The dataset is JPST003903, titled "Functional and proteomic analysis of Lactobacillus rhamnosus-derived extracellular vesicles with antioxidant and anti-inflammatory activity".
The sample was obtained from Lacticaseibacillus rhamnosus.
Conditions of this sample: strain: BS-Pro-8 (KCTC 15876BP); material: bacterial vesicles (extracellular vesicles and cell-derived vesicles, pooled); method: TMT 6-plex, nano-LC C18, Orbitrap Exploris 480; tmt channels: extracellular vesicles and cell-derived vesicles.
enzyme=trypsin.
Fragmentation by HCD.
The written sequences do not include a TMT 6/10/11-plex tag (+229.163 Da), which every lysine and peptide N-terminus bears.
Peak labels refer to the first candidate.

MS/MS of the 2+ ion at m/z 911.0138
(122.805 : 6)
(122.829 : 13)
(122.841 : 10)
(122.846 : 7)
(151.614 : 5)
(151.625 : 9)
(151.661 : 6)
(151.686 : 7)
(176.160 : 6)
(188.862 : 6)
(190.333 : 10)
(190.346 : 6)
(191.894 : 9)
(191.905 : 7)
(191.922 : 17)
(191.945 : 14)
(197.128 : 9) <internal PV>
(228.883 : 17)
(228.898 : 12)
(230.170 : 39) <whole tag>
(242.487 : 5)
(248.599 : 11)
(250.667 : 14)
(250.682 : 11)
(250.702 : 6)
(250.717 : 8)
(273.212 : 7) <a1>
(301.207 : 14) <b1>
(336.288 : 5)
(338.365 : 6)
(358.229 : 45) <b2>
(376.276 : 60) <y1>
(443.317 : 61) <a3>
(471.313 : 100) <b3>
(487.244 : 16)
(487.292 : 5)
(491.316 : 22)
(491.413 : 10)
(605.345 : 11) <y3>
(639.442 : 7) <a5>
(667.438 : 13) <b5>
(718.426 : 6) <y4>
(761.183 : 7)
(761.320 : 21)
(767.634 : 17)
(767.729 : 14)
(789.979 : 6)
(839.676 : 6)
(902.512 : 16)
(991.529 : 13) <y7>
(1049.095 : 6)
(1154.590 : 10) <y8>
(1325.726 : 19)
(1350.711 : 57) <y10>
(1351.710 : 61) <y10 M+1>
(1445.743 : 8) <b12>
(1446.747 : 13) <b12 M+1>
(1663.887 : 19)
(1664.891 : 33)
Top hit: AGIPVYGSELNDK, probability 99%
Chemical formula: C76[13C]8H135N17[15N]2O25
Precursor mass error: +2.5 ppm
Intensity explained: 54%
Bond coverage: 8 of 12
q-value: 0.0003
Order not fixed by the main ion series: P4-V5, G7-E9, N11-D12